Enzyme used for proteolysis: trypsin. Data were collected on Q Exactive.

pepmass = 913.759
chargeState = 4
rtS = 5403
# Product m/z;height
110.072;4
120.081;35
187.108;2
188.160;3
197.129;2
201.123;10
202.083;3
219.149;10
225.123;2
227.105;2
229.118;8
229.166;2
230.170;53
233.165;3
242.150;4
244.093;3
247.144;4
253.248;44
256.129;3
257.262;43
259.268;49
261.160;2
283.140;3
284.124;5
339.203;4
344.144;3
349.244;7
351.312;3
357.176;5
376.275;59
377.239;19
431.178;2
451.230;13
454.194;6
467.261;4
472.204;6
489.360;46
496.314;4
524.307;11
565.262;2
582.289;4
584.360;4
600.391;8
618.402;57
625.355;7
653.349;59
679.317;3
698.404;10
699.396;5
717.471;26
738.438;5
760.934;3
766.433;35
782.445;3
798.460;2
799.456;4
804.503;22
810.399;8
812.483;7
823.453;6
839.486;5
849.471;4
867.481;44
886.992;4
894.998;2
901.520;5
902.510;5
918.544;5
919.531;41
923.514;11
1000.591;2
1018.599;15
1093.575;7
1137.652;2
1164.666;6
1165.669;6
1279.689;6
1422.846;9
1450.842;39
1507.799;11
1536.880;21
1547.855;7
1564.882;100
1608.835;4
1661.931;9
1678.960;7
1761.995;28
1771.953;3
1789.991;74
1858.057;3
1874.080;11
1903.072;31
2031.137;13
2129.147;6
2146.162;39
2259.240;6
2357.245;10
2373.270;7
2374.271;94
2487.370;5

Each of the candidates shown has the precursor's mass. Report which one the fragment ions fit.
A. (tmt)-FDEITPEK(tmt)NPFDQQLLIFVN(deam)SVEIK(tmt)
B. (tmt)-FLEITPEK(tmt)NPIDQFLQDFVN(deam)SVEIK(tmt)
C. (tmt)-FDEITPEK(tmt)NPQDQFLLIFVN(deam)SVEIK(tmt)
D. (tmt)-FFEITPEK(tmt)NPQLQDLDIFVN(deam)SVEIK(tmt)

It's D: (tmt)-FFEITPEK(tmt)NPQLQDLDIFVN(deam)SVEIK(tmt). Matched b and y ion counts: 11 for A, 10 for B, 11 for C and 24 for D.

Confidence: 99%
Peak assignments: 120.081 [immonium F] | 187.108 [internal SV] | 201.123 [internal DL-CO] | 219.149 [internal FV-CO] | 227.105 [internal PE] | 229.118 [internal DL] | 230.170 [whole tag] | 233.165 [internal IF-CO] | 242.150 [internal QL] | 244.093 [internal QD] | 247.144 [internal FV] | 261.160 [internal IF] | 339.203 [internal PQL] | 344.144 [internal DLD] | 349.244 [a1+] | 357.176 [internal LQD] | 376.275 [y1+] | 377.239 [b1+] | 431.178 [internal N(deam)SVE] | 467.261 [internal PQLQ] | 472.204 [internal QDLD] | 489.360 [y2+] | 496.314 [a2+] | 524.307 [b2+] | 582.289 [internal PQLQD] | 584.360 [internal PEK(tmt)] | 600.391 [y3-H2O+] | 618.402 [y3+] | 625.355 [a3+] | 653.349 [b3+] | 698.404 [internal PEK(tmt)N] | 717.471 [y4+] | 738.438 [a4+] | 766.433 [b4+] | 804.503 [y5+] | 839.486 [a5+] | 849.471 [b5-H2O+] | 867.481 [b5+] | 886.992 [b11-NH3++] | 901.520 [y6-H2O+] | 902.510 [y6-NH3+] | 919.531 [y6+] | 923.514 [y14-NH3++] | 1000.591 [y7-H2O+] | 1018.599 [y7+] | 1093.575 [b7+] | 1165.669 [y8+] | 1422.846 [a8+] | 1450.842 [b8+] | 1536.880 [a9+] | 1547.855 [b9-NH3+] | 1564.882 [b9+] | 1661.931 [b10+] | 1761.995 [a11+] | 1789.991 [b11+] | 1903.072 [b12+] | 2031.137 [b13+] | 2129.147 [b14-NH3+] | 2146.162 [b14+] | 2259.240 [b15+] | 2357.245 [b16-NH3+] | 2374.271 [b16+] | 2487.370 [b17+]